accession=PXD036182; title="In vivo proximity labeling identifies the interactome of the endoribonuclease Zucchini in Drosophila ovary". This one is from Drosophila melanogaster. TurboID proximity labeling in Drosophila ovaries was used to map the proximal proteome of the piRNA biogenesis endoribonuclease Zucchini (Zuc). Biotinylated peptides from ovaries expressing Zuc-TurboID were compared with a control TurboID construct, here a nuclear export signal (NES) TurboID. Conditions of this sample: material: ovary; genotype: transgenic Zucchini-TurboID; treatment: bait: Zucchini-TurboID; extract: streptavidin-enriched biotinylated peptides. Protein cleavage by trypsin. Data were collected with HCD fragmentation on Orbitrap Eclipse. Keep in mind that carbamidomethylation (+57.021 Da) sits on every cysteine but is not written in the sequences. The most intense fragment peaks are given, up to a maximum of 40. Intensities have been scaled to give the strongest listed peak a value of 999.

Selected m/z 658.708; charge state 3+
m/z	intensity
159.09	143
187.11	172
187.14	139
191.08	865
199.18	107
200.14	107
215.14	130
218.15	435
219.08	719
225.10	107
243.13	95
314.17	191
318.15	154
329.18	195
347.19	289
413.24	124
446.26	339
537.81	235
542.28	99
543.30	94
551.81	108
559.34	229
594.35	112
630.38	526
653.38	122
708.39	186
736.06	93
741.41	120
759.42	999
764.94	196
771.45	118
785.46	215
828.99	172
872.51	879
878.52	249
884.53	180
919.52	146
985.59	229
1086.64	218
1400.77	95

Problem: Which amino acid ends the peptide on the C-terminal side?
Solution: Residue: lysine (K).

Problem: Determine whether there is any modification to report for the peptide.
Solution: No, none.

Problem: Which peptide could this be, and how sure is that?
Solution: SMVKKWQTLIEAIVEAK (confident, 99%)

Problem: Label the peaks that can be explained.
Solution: y2 (218.15), y3 (347.19), y4 (446.26), y5 (559.34), y6 (630.38), y7 (759.42), y8 (872.51), y9 (985.59), y10 (1086.64), y12 (1400.77), y14^2 (828.99), y15^2 (878.52), b2 (219.08), b3 (318.15), b9^2 (551.81), b12^2 (708.39), b13^2 (764.94), y2-18 (200.14), y3-18 (329.18), y7-18 (741.41), b9-17^2 (543.30), a2 (191.08), TL-28 internal (187.14), TL internal (215.14), IE internal (243.13), IEA internal (314.17), EAIV internal (413.24), imm. W (159.09)